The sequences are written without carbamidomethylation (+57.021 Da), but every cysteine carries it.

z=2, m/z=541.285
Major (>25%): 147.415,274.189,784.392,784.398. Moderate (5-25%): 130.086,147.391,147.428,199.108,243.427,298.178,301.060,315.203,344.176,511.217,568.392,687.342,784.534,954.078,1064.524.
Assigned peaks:
199.108,b_2
274.189,y_2
298.178,b_3
344.176,y_6++
511.217,int PPSND
687.342,y_6
784.392,y_7
ID: TPVPPSNDVR (90%)
Calculated monoisotopic mass: 1080.5564 Da
Bond coverage: 4 of 9
Organism: Trichoplusia ni

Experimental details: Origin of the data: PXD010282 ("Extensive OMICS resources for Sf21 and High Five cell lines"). The study covers Spodoptera frugiperda and Trichoplusia ni. Recorded for this sample: strain: High Five; material: cells; extract: tryptic peptides, high pH reversed-phase prefractionated; method: MaxQuant Andromeda peak list, HCD FTMS. The protease here was trypsin. These are deconvoluted peaks, so an ion of higher charge, the precursor included, can appear at its 1+ m/z.